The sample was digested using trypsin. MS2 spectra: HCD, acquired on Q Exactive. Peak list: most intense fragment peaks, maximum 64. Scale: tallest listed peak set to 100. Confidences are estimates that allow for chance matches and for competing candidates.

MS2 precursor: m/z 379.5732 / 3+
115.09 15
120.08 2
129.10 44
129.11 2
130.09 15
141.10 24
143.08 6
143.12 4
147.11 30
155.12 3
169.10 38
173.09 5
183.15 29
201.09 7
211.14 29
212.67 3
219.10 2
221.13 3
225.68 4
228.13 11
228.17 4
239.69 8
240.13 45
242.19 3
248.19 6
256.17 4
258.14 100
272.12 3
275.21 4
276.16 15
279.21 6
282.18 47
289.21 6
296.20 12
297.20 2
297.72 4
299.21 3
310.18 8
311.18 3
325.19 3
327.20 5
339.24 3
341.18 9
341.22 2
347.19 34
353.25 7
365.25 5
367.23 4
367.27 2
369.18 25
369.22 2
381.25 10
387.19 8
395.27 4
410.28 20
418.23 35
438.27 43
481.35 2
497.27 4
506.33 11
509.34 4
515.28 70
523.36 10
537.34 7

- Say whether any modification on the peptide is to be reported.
  No modifications to list.

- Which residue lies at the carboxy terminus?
  That is lysine (K).

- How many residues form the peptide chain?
  Length: 11 residues.

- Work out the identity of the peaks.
  y1-H2O 129.10
y1-NH3 130.09
y1 147.11
int. PAA 240.13
b2 242.19
y5++ 258.14
int. AAE 272.12
y2 276.16
int. PLA 282.18
b3 339.24
y3 347.19
int. PAAE 369.18
int. PLAV 381.25
int. KPLA 410.28
y4 418.23
y5-H2O 497.27
y5 515.28
b5 523.36

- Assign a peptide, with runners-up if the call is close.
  {"IKPLAVPAAEK": "98%"}